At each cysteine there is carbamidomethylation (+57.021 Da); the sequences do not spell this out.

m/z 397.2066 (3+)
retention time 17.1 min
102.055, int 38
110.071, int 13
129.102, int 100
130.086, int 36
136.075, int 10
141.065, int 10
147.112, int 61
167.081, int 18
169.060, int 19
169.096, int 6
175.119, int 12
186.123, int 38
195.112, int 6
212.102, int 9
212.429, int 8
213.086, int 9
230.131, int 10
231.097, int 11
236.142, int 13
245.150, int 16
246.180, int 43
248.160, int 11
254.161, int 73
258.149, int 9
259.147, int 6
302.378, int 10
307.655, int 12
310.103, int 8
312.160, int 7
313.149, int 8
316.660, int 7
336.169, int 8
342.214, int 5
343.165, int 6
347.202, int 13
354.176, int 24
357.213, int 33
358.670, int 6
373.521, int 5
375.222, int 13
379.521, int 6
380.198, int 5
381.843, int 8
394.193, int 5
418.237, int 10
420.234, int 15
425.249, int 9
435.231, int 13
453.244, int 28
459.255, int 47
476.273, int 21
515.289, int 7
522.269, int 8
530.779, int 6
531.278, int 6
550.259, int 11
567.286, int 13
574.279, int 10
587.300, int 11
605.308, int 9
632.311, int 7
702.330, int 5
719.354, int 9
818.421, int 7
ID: EGGKVNETEVK
Confidence in the match: 0.99
Chemical formula: C49H84N14O20 | Explained intensity: 54% | Bond coverage: 8 of 10 | Protein: Microtubule-associated protein 2 (Map2, P20357) | Protein's organism: Mus musculus | Measured neutral mass: 1188.598 Da | Stretches of unproven order: G2-K4
Assigned peaks:
102.055 a1
129.102 y1-H2O
130.086 y1-NH3
147.112 y1
169.060 b2-H2O
186.123 GK internal
213.086 ET-H2O internal
231.097 ET internal
246.180 y2
342.214 KVN internal
343.165 VNE internal
354.176 b4-H2O
357.213 y3-H2O
375.222 y3
453.244 b5-H2O
476.273 y4
530.779 y10(2+)
531.278 y10(2+)+i
567.286 b6-H2O
587.300 y5-H2O
605.308 y5
702.330 y6-NH3
719.354 y6
818.421 y7

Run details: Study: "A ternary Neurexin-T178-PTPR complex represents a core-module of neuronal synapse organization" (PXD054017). Organisms in this study: Mus musculus and Rattus norvegicus. Experimental condition: material: brain membrane fraction; treatment: none (input membranes); method: Q Exactive HF-X, HCD top25. Digestion of the proteins employed trypsin. Method used for fragmentation: HCD.